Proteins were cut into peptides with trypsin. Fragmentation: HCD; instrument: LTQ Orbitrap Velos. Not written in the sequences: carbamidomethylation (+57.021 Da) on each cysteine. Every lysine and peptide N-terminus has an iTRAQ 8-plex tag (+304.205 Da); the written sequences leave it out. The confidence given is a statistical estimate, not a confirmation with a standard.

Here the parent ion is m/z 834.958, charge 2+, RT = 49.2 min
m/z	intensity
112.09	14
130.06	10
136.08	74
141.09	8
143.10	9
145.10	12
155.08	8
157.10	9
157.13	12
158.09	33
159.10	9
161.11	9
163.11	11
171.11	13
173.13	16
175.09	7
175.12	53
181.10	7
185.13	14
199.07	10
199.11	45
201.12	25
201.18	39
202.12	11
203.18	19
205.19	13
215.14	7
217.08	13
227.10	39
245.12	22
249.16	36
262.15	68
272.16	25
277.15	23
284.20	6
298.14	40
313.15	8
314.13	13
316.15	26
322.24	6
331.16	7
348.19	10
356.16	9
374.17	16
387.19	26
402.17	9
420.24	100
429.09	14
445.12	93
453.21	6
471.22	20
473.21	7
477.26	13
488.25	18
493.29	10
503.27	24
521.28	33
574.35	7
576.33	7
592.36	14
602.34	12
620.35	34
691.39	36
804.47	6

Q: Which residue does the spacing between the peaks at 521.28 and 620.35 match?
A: A gap of 99.07 fits valine (V), residue mass 99.07.

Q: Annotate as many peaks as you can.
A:
175.12: y1
262.15: y2
488.25: y4
420.24: b1
521.28: b2
620.35: b3
691.39: b4
804.47: b5
158.09: y1-NH3
245.12: y2-NH3
374.17: y3-NH3
471.22: y4-NH3
503.27: b2-H2O
602.34: b3-H2O
493.29: a2
592.36: a3
157.13: AI-CO internal
171.11: VA internal
173.13: TV-CO internal
181.10: TP-H2O internal
185.13: AI internal
199.07: ES-H2O internal
199.11: TP internal
201.12: TV internal
215.14: LT internal
217.08: ES internal
227.10: PE internal
249.16: IY-CO internal
272.16: TVA internal
277.15: IY internal
284.20: VAI internal
314.13: PES internal
348.19: AIY internal
112.09: imm R-NH3
136.08: imm Y

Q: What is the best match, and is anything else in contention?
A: DTVAIYLTPESR, probability 99%

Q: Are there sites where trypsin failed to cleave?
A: No.